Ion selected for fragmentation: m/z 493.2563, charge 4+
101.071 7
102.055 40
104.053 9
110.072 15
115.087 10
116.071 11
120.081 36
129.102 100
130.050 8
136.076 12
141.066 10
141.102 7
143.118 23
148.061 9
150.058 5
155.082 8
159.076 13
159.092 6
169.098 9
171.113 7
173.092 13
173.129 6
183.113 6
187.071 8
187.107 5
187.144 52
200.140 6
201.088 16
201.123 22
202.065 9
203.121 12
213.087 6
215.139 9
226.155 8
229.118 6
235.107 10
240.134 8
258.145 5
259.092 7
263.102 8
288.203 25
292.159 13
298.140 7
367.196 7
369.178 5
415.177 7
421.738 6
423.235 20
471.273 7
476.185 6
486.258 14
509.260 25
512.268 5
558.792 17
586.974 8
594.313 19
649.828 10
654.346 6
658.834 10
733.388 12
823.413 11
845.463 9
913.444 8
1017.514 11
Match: VKEEPAEAVGDWRKNIE (99%)
PTMs: none
Molecular formula: C86H136N24O29
Theoretical neutral mass: 1968.9905 Da
Matched intensity: 27%
Bonds covered: 8 of 16
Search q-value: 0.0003
Residues whose order the peaks leave open: V1-E4, G10-D11, W12-I16
Explained peaks: {"E immonium": 102.055, "y1-18": 130.050, "y1": 148.061, "W immonium": 159.092, "b5^2+": 292.159, "internal-EPA": 298.140, "internal-PAEA": 369.178, "y6^2+": 423.235, "b4": 486.258, "y8^2+": 509.260, "y9^2+": 558.792, "y10^2+": 594.313, "y11-18^2+": 649.828, "b6": 654.346, "y11^2+": 658.834, "y6": 845.463, "y8": 1017.514}

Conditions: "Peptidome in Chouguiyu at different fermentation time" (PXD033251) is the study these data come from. Sample from Siniperca chuatsi. The study profiles the peptidome of Chouguiyu, a traditional fermented mandarin fish, after 0, 4 and 8 days of fermentation, with three samples per time point. It aims to identify ACE inhibitory peptides, their precursor proteins, and the microbes whose proteases may form them. Digestion enzyme: none used. MS instrument: Q Exactive HF | fragmentation: HCD.